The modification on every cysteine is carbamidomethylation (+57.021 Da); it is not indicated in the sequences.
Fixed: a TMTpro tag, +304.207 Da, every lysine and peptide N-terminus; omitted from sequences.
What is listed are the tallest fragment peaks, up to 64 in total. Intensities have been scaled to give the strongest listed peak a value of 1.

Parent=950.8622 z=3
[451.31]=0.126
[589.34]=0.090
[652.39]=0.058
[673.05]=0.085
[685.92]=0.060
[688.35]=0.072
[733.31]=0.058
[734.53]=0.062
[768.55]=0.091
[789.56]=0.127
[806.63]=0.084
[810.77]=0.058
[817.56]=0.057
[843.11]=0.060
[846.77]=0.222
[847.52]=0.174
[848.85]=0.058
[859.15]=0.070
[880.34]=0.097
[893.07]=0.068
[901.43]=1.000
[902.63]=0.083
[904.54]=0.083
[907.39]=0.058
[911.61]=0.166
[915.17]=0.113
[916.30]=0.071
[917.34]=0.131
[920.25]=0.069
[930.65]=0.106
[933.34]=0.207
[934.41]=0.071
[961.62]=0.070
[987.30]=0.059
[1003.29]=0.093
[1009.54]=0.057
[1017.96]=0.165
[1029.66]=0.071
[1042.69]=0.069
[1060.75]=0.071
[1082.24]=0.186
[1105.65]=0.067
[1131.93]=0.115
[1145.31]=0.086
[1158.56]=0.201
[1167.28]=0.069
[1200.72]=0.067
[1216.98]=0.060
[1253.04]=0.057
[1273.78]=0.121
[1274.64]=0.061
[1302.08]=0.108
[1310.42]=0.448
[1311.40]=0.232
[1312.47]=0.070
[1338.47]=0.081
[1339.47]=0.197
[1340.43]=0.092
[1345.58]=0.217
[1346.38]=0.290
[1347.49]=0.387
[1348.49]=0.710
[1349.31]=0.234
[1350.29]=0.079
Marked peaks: 589.34 (y5) | 688.35 (y6) | 817.56 (y7) | 930.65 (y8) | 1029.66 (y9) | 1158.56 (y10) | 1273.78 (y11) | 1003.29 (y15++) | 1216.98 (y19++) | 846.77 (b5) | 789.56 (b9++) | 911.61 (b11++) | 1017.96 (b13++) | 1082.24 (b14++) | 1131.93 (b15++) | 1253.04 (b17++) | 1310.42 (b18++) | 901.43 (y13-H2O++) | 1274.64 (y11 isotope)
Top candidate: NANELSVLKDEVLEVLEDGR (high, 99%)
Elemental formula: C111[13C]14H210N28[15N]4O42; Calculated monoisotopic mass: 2849.5631 Da; Mass error: +0.6 ppm; Matched intensity: 39%; Cleavages seen: 11 of 19; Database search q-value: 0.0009; Precursor neutral mass: 2849.565 Da; Residues the ladder does not order: A2-L5, S6-K9, L16-E17, G19-R20

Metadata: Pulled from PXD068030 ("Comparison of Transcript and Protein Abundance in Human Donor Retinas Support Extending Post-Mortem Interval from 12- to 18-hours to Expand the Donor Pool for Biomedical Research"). The sample under study is from Homo sapiens. Recorded for this sample: material: retina (macular punch inferior to fovea); mixed in multiplex: post-mortem interval 12 h and 18 h, 7 donors; fraction: high pH fraction 26% acetonitrile. enzyme=trypsin. MS2 spectra: CID, acquired on Orbitrap Eclipse. The fragment scans are low resolution (about ±0.5 m/z).